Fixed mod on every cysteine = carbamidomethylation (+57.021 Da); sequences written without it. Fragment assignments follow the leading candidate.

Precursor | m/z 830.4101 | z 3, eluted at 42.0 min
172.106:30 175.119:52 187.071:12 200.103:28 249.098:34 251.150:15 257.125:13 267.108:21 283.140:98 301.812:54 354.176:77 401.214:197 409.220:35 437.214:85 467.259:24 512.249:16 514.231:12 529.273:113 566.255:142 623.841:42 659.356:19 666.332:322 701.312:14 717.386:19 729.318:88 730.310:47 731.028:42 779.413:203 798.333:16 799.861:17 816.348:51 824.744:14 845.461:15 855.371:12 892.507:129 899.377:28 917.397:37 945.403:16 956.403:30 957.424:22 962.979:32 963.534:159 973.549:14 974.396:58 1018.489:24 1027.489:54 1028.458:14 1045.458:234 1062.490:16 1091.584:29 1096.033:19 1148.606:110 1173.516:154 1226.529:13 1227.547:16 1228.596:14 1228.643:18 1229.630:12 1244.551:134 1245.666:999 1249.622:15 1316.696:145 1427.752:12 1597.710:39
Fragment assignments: {"175.12": "y1", "401.21": "y3", "529.27": "y4", "666.33": "y5", "779.41": "y6", "892.51": "y7", "963.53": "y8", "1091.58": "y9", "1148.61": "y10", "1245.67": "y11", "1316.70": "y12", "187.07": "b2", "437.21": "b4", "566.26": "b5", "729.32": "b6", "816.35": "b7", "917.40": "b8", "1045.46": "b10", "1173.52": "b11", "1244.55": "b12", "1597.71": "b16", "512.25": "y4-17", "1228.64": "y11-17", "1427.75": "y13-17", "1018.49": "y19-17(2+)", "798.33": "b7-18", "899.38": "b8-18", "956.40": "b9-18", "514.23": "b10-18(2+)", "1226.53": "b12-18", "409.22": "a4", "172.11": "int. AQ-28", "200.10": "int. AQ", "249.10": "int. HE-18", "251.15": "int. LH", "257.13": "int. GAQ", "267.11": "int. HE", "283.14": "int. PGQ", "354.18": "int. QAPG", "467.26": "int. PGQAL"}
Leading candidate: DALHEYSTGAQAPGQALIHQPER (0.99)
PTMs: none | Precursor mass error: -0.4 ppm | Bonds covered: 18 of 22 | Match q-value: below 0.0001 | From protein: Uncharacterized protein (SMACR_03421, A0A8S8ZJ36) | Location: 32-54 | Organism: Sordaria macrospora | Measured neutral mass: 2488.208 Da | Order not fixed by the main ion series: D1-A2, L3-H4, G9-A10, P21-E22

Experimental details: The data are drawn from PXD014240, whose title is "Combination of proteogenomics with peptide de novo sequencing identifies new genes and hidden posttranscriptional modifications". Organism of origin: Sordaria macrospora. Sample details: strain: R19027 (wild type); genotype: wild type; genome: PRJNA391581; material: mycelium; time: 7 days; medium: BMM liquid medium; method: trypsin digestion, pH 8. Proteolytic enzyme: trypsin.